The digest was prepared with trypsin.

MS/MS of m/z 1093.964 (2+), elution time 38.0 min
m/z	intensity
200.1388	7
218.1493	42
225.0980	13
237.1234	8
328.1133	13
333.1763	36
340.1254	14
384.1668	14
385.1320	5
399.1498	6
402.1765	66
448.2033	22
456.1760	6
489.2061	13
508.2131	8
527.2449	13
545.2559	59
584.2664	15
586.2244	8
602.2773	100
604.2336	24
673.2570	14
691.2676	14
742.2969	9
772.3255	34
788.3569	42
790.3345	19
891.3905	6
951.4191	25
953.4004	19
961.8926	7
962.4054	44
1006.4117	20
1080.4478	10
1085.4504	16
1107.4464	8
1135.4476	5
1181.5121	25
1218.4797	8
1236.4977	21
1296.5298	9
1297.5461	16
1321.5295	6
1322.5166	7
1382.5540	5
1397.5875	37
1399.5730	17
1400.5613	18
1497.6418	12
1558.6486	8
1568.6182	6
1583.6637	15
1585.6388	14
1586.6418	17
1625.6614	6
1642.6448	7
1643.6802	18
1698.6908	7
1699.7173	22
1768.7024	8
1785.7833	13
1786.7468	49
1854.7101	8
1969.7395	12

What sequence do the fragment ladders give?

Neutral mass 2185.913 Da (precursor m/z 1093.964, 2+).

With water plus a proton (19.018) as the starting point, the y ladder from the C-terminus reads:
y2 218.1493: +199.1315 = a gap that fits A + K (order open)
y3 333.1763: +115.0270 = D
y4 448.2033: +115.0270 = a gap consistent with D
y5 545.2559: +97.0526 = P
y6 602.2773: +57.0214 = G
y7 788.3569: +186.0796 = W
y8 951.4191: +163.0622 = Y
y9 1080.4478: +129.0287 = E
y10 1181.5121: +101.0643 = T
y11 1296.5298: +115.0177 = D
y12 1397.5875: +101.0577 = T
Difference between MH+ and the last y ion: 789.33 = a stretch that the mass alone does not identify

From a start of one proton (1.007), the b ions read from the N-terminal end:
b 402.1765: +401.1692 = a stretch that the mass alone does not identify
b 489.2061: +87.0296 = S
b 604.2336: +115.0275 = D
b 691.2676: +87.0340 = S
b 790.3345: +99.0669 = V
b 891.3905: +101.0560 = T
b 1006.4117: +115.0212 = D
b 1107.4464: +101.0347 = T
b 1236.4977: +129.0513 = E
b 1399.5730: +163.0753 = Y
b 1585.6388: +186.0658 = W
b 1642.6448: +57.0060 = G
b 1854.7101: +212.0653 = a gap that fits D + P (order open)
b 1969.7395: +115.0294 = D
Final b -> MH+ less water: 199.17 = a stretch that the mass alone does not identify

That gives (401.1692 Da)SDSVTDTEYWGP(115.0270 Da)D(199.1315 Da); these steps do not settle the rest.

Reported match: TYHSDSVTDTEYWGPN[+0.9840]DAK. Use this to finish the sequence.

401.1692 = TYH (calculated 401.170)
115.0270 = N[+0.9840] (calculated 115.027)
199.1315 = AK (calculated 199.132)
Total: 2185.908 Da calculated, 2185.913 Da from the precursor.

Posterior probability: 99%
Fragment assignments:
mz,ion
218.1493,y2
333.1763,y3
448.2033,y4
545.2559,y5
602.2773,y6
788.3569,y7
951.4191,y8
1080.4478,y9
1181.5121,y10
1296.5298,y11
1397.5875,y12
1583.6637,y14
1698.6908,y15
961.8926,y17++
402.1765,b3
489.2061,b4
604.2336,b5
691.2676,b6
790.3345,b7
891.3905,b8
1006.4117,b9
1107.4464,b10
1236.4977,b11
1399.5730,b12
1585.6388,b13
1642.6448,b14
1854.7101,b16
1969.7395,b17
200.1388,y2-H2O
527.2449,y5-H2O
584.2664,y6-H2O
1768.7024,y16-NH3
953.4004,y17-NH3++
384.1668,b3-H2O
586.2244,b5-H2O
673.2570,b6-H2O
772.3255,b7-H2O
1218.4797,b11-H2O
237.1234,a2
1085.4504,p-NH3++
225.0980,internal HS
328.1133,internal PN[+0.9840]D
340.1254,internal HSD
385.1320,internal GPN[+0.9840]D
399.1498,internal PN[+0.9840]DA
1586.6418,b13 M+1